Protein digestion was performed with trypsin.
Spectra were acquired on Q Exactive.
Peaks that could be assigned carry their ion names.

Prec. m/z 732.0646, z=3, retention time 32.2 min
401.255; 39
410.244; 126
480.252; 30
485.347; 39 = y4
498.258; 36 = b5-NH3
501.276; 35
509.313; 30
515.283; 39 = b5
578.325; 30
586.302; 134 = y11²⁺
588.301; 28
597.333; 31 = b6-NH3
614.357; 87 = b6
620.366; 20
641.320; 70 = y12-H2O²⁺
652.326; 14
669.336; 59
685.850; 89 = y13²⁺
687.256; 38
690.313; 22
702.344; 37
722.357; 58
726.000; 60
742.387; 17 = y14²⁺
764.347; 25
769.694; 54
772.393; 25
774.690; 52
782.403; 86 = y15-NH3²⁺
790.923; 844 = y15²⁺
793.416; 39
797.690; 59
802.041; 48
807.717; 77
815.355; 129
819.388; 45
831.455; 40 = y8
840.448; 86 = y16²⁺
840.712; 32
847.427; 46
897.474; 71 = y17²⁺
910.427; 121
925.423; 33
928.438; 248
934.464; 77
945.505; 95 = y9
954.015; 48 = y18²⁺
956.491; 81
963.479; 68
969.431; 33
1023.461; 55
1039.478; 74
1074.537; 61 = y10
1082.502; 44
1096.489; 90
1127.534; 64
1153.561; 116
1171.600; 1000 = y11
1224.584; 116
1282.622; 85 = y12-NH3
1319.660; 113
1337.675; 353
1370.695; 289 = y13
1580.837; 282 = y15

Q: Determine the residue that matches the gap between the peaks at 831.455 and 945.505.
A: A residue mass of 114.043, that of asparagine (N), matches the observed gap of 114.050.

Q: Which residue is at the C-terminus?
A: Lysine, i.e. K.

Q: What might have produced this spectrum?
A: STVLNVPIAQPENGSSDKIPK (99%)

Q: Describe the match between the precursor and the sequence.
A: m/z calculated: 732.0620. Resulting error: +3.6 ppm.

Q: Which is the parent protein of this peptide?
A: ATP-dependent Clp protease ATP-binding subunit CLPT1, chloroplastic (CLPT1, Q93WL3), residues 65 to 85 (shared; other genes: 2).

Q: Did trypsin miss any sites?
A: Missed sites: 1, after K18.

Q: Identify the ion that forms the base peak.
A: The ion y11 accounts for m/z 1171.600: the last 11 residues (PENGSSDKIPK), charge 1+.